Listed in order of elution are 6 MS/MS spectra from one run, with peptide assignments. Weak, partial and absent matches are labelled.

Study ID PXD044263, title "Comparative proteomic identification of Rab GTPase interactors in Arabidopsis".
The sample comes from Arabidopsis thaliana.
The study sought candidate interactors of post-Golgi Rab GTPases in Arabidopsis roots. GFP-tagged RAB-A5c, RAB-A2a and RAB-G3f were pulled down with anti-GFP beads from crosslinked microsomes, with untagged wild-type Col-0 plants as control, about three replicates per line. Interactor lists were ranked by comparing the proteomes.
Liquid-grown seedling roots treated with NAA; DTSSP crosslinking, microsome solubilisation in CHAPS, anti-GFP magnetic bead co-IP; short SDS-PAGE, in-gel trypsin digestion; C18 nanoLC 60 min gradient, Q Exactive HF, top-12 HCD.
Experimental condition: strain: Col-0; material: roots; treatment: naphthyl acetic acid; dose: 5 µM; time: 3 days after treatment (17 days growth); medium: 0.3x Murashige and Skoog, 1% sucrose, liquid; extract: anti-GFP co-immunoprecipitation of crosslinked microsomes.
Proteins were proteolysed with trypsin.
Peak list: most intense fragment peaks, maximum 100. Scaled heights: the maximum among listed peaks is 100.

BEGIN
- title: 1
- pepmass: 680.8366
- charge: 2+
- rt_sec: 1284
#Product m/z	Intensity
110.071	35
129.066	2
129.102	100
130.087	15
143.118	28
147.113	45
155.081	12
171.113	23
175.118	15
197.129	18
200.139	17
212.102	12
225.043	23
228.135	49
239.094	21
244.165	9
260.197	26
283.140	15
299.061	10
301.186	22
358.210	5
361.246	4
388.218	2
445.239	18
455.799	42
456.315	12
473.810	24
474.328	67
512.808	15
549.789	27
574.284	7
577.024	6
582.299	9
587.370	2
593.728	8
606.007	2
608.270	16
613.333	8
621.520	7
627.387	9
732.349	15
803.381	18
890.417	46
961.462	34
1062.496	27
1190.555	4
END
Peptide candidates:
1. VAGATASASAE[+57.0215]SGPK (40%)
Precursor neutral mass: 1359.659 Da
What each peak is: 129.102: y1-H2O; 130.087: y1-NH3; 143.118: a2; 147.113: y1; 171.113: b2; 200.139: a3; 228.135: b3; 244.165: y2; 301.186: y3; 388.218: y4; 574.284: y5; 732.349: y7; 803.381: y8; 890.417: y9; 961.462: y10; 1062.496: y11; 1190.555: y13

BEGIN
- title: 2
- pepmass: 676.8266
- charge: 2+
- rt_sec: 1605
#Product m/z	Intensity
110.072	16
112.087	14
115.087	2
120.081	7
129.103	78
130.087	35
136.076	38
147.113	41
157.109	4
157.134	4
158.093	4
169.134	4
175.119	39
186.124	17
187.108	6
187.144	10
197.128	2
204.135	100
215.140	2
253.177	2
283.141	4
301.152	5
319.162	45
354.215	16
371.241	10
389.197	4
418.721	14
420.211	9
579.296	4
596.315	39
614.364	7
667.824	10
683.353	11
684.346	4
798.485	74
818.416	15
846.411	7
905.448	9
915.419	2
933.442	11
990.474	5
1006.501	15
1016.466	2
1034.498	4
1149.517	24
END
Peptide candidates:
1. RPNIDSYSTN[+0.9840]GK (99%)
PTMs: deamidation on N10 | Calculated monoisotopic mass: 1351.6368 Da | Precursor error: +1.4 ppm | Share of listed intensity explained: 69% | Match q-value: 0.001 | Precursor neutral mass: 1351.639 Da
What each peak is: 112.087: Imm-R-NH3; 129.103: y1-H2O; 130.087: y1-NH3; 136.076: Imm-Y; 147.113: y1; 186.124: y2-H2O; 187.108: y2-NH3; 204.135: y2; 301.152: y3-H2O; 319.162: y3; 420.211: y4; 579.296: b5-NH3; 596.315: b5; 667.824: precursor-H2O++; 683.353: b6; 818.416: a7; 846.411: b7; 905.448: a8; 933.442: b8; 1006.501: a9; 1034.498: b9; 1149.517: b10

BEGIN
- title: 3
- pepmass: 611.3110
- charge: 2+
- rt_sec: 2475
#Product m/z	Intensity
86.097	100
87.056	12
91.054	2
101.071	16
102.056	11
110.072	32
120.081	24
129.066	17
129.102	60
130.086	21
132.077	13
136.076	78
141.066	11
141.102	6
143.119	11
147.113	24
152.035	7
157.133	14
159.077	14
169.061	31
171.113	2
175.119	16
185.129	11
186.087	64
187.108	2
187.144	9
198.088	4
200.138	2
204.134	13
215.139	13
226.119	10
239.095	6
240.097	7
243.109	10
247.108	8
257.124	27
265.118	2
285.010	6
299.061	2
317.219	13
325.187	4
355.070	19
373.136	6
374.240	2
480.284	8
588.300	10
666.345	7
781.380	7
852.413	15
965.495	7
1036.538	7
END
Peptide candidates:
1. GQALADE[+57.0215]YGIK (70%)
Precursor neutral mass: 1220.607 Da
What each peak is: 86.097: Imm-L/I; 101.071: Imm-Q; 129.102: y1-H2O; 130.086: y1-NH3; 136.076: Imm-Y; 143.119: int GI-CO; 147.113: y1; 157.133: int AL-CO; 169.061: b2-NH3; 171.113: int GI; 185.129: int AL; 186.087: b2; 240.097: b3-NH3; 257.124: b3; 317.219: y3; 373.136: int ADE[+57.0215]; 480.284: y4; 666.345: y5; 781.380: y6; 852.413: y7; 965.495: y8; 1036.538: y9

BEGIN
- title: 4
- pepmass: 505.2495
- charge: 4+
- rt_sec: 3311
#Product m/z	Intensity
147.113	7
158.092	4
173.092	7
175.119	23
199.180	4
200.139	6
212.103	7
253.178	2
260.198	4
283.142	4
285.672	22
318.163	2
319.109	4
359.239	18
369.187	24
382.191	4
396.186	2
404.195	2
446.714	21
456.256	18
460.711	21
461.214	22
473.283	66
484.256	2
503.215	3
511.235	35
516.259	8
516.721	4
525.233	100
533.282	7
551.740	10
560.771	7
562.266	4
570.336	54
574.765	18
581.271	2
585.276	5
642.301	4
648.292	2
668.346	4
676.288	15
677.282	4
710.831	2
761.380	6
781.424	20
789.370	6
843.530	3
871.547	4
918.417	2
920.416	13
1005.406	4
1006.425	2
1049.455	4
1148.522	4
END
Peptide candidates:
1. NIAIGGVQEEVYHPNALR with a calcium ion in place of two protons (+37.947 Da); the site is not settled (40%)
Precursor neutral mass: 2016.969 Da
What each peak is: 158.092: y1-NH3; 175.119: y1; 200.139: a2; 283.142: int PNA; 285.672: y5++; 359.239: y3; 456.256: y4-NH3; 473.283: y4; 570.336: y5; 920.416: b9; 1049.455: b10; 1148.522: b11

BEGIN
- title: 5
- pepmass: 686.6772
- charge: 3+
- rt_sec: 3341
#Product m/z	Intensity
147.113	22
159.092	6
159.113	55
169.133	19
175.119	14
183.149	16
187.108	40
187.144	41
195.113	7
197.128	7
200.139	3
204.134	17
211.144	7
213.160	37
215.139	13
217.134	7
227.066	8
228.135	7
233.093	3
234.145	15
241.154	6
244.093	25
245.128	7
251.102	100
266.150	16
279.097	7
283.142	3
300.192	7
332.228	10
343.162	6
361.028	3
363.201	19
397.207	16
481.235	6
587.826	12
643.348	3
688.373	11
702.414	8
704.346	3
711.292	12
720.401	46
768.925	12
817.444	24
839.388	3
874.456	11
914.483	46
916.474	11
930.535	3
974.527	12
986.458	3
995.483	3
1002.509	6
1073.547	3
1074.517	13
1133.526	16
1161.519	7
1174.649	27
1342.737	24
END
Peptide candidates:
1. DYQDPPPAPFIDGAELK[+57.0215]K (45%)
2. DYQDPPPAPFIDGAELKK[+57.0215] (20%)
Precursor neutral mass: 2057.010 Da
What each peak is (best match): 147.113: y1; 244.093: int DGA; 251.102: a2; 266.150: int PPA; 279.097: b2; 332.228: y2; 363.201: int PPPA; 587.826: y10++; 702.414: y6; 720.401: y13++; 768.925: y14++; 817.444: y7; 930.535: y8; 1174.649: y10; 1342.737: y12

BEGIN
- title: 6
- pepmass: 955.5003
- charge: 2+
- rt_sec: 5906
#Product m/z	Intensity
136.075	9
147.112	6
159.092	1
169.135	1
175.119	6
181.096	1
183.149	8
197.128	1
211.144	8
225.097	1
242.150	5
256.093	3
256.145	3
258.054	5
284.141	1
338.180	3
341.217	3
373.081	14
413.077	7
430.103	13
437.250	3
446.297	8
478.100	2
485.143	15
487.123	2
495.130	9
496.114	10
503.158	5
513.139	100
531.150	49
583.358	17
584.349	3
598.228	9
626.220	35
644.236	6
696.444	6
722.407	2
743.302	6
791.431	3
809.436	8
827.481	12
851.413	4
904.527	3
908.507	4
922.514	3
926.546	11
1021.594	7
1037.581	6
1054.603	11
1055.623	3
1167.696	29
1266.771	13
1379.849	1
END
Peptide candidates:
1. C[+57.0215]N[-17.0265]DGTLVLQVMLHSLVK (75%)
Precursor neutral mass: 1908.986 Da
What each peak is: 147.112: y1; 225.097: int HS; 242.150: int LQ; 258.054: b2; 338.180: int LHS; 341.217: int VLQ; 373.081: b3; 413.077: b4-NH3; 430.103: b4; 437.250: int HSLV; 446.297: y4; 503.158: a5; 513.139: b5-H2O; 531.150: b5; 583.358: y5; 584.349: y10++; 626.220: b6-H2O; 644.236: b6; 696.444: y6; 743.302: b7; 827.481: y7; 926.546: y8; 1037.581: y9-NH3; 1054.603: y9; 1167.696: y10; 1266.771: y11; 1379.849: y12